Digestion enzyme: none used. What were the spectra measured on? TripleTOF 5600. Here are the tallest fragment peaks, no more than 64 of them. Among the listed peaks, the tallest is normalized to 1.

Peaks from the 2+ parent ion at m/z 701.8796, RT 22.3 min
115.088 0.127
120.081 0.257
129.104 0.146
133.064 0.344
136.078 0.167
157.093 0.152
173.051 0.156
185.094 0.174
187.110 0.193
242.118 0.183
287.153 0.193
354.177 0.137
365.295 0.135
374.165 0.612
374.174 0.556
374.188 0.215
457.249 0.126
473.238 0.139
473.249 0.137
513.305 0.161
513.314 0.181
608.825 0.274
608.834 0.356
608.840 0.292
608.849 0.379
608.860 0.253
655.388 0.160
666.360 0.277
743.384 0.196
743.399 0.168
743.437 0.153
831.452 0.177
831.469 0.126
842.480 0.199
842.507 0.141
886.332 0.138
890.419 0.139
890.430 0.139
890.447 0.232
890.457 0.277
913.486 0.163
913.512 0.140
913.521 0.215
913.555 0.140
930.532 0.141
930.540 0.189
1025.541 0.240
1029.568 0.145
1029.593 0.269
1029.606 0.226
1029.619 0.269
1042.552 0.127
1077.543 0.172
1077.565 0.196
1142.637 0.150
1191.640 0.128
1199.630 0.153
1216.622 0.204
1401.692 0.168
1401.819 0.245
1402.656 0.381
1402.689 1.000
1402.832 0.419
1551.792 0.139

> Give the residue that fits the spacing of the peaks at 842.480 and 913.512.
Between the peaks lies a gap of 71.032, matching alanine (A), for which the residue mass is 71.037.

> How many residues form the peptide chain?
It has 13 residues.

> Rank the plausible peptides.
* GEFRAVTELGRPA - 0.99

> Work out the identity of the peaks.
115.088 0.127 none
120.081 0.257 imm F
129.104 0.146 none
133.064 0.344 none
136.078 0.167 none
157.093 0.152 none
173.051 0.156 none
185.094 0.174 none
187.110 0.193 y2
242.118 0.183 none
287.153 0.193 none
354.177 0.137 none
365.295 0.135 none
374.165 0.612 none
374.174 0.556 none
374.188 0.215 none
457.249 0.126 y9 2+
473.238 0.139 none
473.249 0.137 none
513.305 0.161 none
513.314 0.181 y5
608.825 0.274 b11 2+
608.834 0.356 none
608.840 0.292 y11 2+
608.849 0.379 none
608.860 0.253 none
655.388 0.160 none
666.360 0.277 none
743.384 0.196 b7-H2O
743.399 0.168 y7
743.437 0.153 none
831.452 0.177 none
831.469 0.126 none
842.480 0.199 y8
842.507 0.141 none
886.332 0.138 none
890.419 0.139 none
890.430 0.139 b8
890.447 0.232 none
890.457 0.277 none
913.486 0.163 none
913.512 0.140 y9
913.521 0.215 none
913.555 0.140 none
930.532 0.141 none
930.540 0.189 none
1025.541 0.240 none
1029.568 0.145 none
1029.593 0.269 none
1029.606 0.226 none
1029.619 0.269 none
1042.552 0.127 b10-H2O
1077.543 0.172 none
1077.565 0.196 none
1142.637 0.150 none
1191.640 0.128 none
1199.630 0.153 b11-NH3
1216.622 0.204 b11
1401.692 0.168 none
1401.819 0.245 none
1402.656 0.381 none
1402.689 1.000 none
1402.832 0.419 none
1551.792 0.139 none

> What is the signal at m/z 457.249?
Assignment for m/z 457.249: y9 2+, i.e. the last 9 residues (AVTELGRPA), charge 2+.

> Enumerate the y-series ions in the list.
y2, y5, y7, y8, y9 and y11.

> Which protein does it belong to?
HLA class II histocompatibility antigen, DP beta 1 chain (HLA-DPB1, P04440), residues 72 to 84.